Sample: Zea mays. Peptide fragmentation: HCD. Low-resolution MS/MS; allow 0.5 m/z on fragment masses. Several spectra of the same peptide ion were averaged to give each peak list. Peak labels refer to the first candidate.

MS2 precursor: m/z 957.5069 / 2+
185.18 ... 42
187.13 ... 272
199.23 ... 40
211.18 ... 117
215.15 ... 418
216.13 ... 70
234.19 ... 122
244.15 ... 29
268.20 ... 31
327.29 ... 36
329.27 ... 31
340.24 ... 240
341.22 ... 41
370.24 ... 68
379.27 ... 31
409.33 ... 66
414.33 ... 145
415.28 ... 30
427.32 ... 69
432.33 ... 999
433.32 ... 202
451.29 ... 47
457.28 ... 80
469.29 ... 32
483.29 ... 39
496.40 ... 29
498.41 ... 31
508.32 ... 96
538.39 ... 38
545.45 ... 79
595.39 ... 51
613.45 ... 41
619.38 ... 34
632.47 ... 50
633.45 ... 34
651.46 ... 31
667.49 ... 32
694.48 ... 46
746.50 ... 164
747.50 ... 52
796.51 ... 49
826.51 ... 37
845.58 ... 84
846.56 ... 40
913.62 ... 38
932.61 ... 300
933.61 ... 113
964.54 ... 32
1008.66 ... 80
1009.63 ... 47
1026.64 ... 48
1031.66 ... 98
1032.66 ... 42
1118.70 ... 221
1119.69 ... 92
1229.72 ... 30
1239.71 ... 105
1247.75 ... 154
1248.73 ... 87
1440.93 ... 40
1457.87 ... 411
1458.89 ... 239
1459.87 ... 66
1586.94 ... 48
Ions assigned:
- y4, 432.33
- b2, 215.15
- y14, 1457.87
- y9, 932.61
- a2, 187.13
- y14 M+1, 1458.89
- y11, 1118.70
- y4 M+1, 433.32
- y7, 746.50
- y12, 1247.75
- y4-H2O, 414.33
- y2, 234.19
- y9 M+1, 933.61
- y10, 1031.66
- y11 M+1, 1119.69
- y12 M+1, 1248.73
- y8, 845.58
- b4, 457.28
- y5, 545.45
- y7 M+1, 747.50
- y6, 632.47
- b7, 796.51
- y15, 1586.94
- y10 M+1, 1032.66
- y14-NH3, 1440.93
- y8 M+1, 846.56
- b6, 667.49
- b9-H2O, 964.54
- y12-H2O, 1229.72
Match: DVIEPLESVSVNSIPTSK, 0.99
Chemical formula: C83H140N20O31 | Calculated monoisotopic mass: 1912.9993 Da | Matched intensity: 71% | Bonds covered: 13 of 17 | Residues whose order the peaks leave open: D1-V2, P5-L6, P15-T16, S17-K18